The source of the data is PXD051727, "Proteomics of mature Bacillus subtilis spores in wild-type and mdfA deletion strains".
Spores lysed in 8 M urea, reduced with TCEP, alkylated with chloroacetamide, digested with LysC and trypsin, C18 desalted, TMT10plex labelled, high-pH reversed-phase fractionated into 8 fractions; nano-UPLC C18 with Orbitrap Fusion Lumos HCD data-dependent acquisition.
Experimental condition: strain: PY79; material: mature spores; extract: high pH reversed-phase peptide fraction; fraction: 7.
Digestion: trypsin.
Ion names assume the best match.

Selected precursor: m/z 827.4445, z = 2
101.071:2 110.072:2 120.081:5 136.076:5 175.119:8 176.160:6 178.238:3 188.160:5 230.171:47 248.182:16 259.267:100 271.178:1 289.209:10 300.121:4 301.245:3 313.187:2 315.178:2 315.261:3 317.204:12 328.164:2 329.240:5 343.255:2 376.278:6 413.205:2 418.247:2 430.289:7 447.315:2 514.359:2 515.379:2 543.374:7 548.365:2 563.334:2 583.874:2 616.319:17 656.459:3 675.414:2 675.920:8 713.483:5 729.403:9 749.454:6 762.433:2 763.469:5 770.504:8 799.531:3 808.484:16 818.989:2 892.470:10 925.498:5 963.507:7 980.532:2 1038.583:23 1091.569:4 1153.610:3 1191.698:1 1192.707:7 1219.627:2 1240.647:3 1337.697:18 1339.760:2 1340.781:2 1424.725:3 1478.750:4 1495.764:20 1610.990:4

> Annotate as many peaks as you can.
175.119 y1, 563.334 y4, 762.433 y6, 925.498 y7, 1038.583 y8, 1153.610 y9, 1240.647 y10, 1337.697 y11, 317.204 b1, 616.319 b4, 729.403 b5, 892.470 b6, 963.507 b7, 1091.569 b8, 1219.627 b9, 271.178 y2-NH3, 418.247 y3-NH3, 289.209 a1, 300.121 int(PSD), 328.164 int(AQQ), 413.205 int(PSDI), 101.071 Q immonium, 120.081 F immonium, 136.076 Y immonium, 230.171 cleaved tag

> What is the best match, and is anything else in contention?
[+229.1629]-SPSDIYAQQFLR
Reliability: firm

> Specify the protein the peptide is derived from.
Homoserine dehydrogenase (hom, P19582), residues 341 to 352.